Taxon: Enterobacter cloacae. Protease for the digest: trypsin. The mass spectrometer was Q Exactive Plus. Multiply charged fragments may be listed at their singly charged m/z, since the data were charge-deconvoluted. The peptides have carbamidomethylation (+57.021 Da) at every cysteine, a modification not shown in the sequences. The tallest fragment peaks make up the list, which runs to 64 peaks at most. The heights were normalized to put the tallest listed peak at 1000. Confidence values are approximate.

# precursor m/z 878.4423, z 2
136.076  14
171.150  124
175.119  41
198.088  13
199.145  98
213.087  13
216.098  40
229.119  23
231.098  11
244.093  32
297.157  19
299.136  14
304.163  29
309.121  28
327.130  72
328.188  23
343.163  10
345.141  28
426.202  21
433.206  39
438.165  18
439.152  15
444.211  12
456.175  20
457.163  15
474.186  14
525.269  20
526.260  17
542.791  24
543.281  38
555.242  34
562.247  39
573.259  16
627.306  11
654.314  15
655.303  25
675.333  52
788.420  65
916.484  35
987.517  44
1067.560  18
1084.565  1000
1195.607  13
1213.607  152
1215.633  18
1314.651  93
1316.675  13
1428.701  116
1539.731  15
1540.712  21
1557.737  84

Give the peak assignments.
171.15 (a_2); 175.12 (y_1); 198.09 (internal NT-H2O); 199.15 (b_2); 213.09 (internal TE-H2O); 216.10 (internal NT); 229.12 (internal VE); 231.10 (internal TE); 244.09 (internal EN); 297.16 (internal PAQ); 304.16 (y_2); 327.13 (internal ENT-H2O); 328.19 (b_3); 343.16 (internal VEN); 345.14 (internal ENT); 426.20 (internal EPAQ); 433.21 (y_3); 444.21 (internal VENT); 474.19 (internal ENTE); 525.27 (b_5-H2O); 526.26 (b_5-NH3); 542.79 (y_9++); 543.28 (b_5); 562.25 (y_4); 654.31 (b_6-H2O); 655.30 (b_6-NH3); 675.33 (y_5); 788.42 (y_6); 916.48 (y_7); 987.52 (y_8); 1084.57 (y_9); 1195.61 (y_10-H2O); 1213.61 (y_10); 1314.65 (y_11); 1428.70 (y_12); 1539.73 (y_13-H2O); 1540.71 (y_13-NH3); 1557.74 (y_13)

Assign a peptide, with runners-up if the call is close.
VVENTEPAQLLEEER
Assignment confidence: very high
Other possibilities: nothing close

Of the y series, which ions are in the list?
y1, y2, y3, y4, y5, y6, y7, y8, y9, y10, y11, y12 and y13.

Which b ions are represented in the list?
b2, b3 and b5.

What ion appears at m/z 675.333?
m/z 675.333 is identified as y_5, representing the last 5 residues (LEEER), charge 1+.